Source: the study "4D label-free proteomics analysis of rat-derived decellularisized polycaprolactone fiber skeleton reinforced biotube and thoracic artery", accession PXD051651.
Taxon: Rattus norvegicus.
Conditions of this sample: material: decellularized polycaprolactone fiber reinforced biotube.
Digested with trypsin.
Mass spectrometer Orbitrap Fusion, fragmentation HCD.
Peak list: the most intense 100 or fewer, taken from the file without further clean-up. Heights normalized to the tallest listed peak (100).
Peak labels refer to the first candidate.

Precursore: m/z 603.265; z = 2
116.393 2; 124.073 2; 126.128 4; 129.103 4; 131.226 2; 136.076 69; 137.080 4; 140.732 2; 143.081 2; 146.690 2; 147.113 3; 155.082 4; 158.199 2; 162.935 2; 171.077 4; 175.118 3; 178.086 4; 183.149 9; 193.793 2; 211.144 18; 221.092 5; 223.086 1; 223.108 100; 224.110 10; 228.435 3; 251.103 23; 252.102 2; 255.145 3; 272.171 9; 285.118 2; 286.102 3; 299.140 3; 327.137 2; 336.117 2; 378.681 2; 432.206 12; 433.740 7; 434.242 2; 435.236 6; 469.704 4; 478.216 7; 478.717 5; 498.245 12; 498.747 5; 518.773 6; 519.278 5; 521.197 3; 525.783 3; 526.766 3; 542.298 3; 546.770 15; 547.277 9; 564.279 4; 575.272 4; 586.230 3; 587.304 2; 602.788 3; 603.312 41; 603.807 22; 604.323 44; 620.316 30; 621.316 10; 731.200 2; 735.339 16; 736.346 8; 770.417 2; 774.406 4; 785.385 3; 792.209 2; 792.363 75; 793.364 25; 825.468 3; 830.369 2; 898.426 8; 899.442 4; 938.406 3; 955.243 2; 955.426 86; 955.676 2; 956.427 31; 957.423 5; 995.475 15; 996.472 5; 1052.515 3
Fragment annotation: 223.108: a2; 955.426: y8; 792.363: y7; 136.076: imm(Y); 956.427: y8 M+1; 620.316: y5; 793.364: y7 M+1; 251.103: b2; 735.339: y6; 621.316: y5 M+1; 224.110: a2 M+1; 272.171: y2; 736.346: y6 M+1; 478.216: y8++; 435.236: y3; 221.092: internal YG; 957.423: y8 M+2; 478.717: y8++ M+1; 137.080: imm(Y) M+1; 469.704: y8-NH3++; 938.406: y8-NH3; 255.145: y2-NH3; 175.118: y1; 336.117: internal YGD
Best hit: SYYGDGQYPR (confidence 0.99)
Elemental formula: C54H72N14O18; Calculated mass: 1204.5149 Da; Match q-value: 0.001; From protein: Fibroblast activation protein (Fap, A0A9K3Y732); Protein positions: 237-246; Protein's organism: Rattus norvegicus; Peptide ends: one end was not made by the enzyme; Stretches of unproven order: S1-Y2, G6-Q7